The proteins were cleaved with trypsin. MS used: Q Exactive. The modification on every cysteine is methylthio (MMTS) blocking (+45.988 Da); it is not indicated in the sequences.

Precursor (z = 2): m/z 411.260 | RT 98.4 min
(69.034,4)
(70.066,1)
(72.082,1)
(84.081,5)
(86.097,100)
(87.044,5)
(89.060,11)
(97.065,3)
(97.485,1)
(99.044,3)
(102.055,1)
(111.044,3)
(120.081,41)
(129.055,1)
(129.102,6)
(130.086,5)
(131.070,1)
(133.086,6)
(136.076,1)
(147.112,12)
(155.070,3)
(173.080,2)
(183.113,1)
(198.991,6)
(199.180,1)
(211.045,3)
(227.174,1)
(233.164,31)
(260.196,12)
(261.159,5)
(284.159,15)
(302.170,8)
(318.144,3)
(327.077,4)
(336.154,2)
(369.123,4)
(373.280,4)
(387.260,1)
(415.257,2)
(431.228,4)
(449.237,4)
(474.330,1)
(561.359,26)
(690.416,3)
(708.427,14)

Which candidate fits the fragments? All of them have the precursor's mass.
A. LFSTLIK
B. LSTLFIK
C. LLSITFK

A, peptide LFSTLIK.

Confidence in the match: 0.99
Assigned peaks:
imm(L/I): 86.097
imm(F): 120.081
a2: 233.164
y5: 561.359
int. STL-H2O: 284.159
y6: 708.427
y2: 260.196
y1: 147.112
int. STL: 302.170
y1-H2O: 129.102
b2: 261.159
y1-NH3: 130.086
imm(K-NH3): 84.081
y3: 373.280
b4: 449.237
b4-H2O: 431.228
int. FST-H2O: 318.144
y6-H2O: 690.416
int. FST: 336.154
int. STLI: 415.257
y4: 474.330
int. LI-CO: 199.180
int. LI: 227.174